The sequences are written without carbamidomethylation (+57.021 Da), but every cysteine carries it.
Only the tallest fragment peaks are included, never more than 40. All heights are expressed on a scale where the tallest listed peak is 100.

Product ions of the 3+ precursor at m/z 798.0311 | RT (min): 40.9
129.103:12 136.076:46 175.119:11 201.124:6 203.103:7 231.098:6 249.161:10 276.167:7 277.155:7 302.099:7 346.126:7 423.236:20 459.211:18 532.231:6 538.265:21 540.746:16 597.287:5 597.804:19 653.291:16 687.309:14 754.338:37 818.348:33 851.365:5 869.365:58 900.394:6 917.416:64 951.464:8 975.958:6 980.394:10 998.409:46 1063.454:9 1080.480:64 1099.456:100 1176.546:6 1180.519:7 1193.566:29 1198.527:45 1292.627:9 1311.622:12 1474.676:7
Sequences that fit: {"KNNSDQMVYIVTEDTDDFTR picked at isotope +1": 0.90}
Modifications: none
Matched intensity: 92%
Cleavages seen: 14 of 19
Protein match: Phospholipid scramblase 4 (PLSCR4, Q9NRQ2)
Residues whose order the peaks leave open: K1-Q6
Ions assigned:
129.103 12 unknown
136.076 46 immonium Y
175.119 11 y1+
201.124 6 int VT
203.103 7 int TE-CO
231.098 6 int TE
249.161 10 int YI-CO
276.167 7 y2+
277.155 7 int YI
302.099 7 unknown
346.126 7 int TED
423.236 20 y3+
459.211 18 b8++
532.231 6 b9-NH3++
538.265 21 y4+
540.746 16 b9++
597.287 5 b10++
597.804 19 unknown
653.291 16 y5+
687.309 14 b6+
754.338 37 y6+
818.348 33 b7+
851.365 5 unknown
869.365 58 y7+
900.394 6 b8-NH3+
917.416 64 b8+
951.464 8 unknown
975.958 6 unknown
980.394 10 y8-H2O+
998.409 46 y8+
1063.454 9 b9-NH3+
1080.480 64 b9+
1099.456 100 y9+
1176.546 6 b10-NH3+
1180.519 7 y10-H2O+
1193.566 29 b10+
1198.527 45 y10+
1292.627 9 b11+
1311.622 12 unknown
1474.676 7 y12+

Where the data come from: Organism(s): Homo sapiens. Dissociation method: HCD.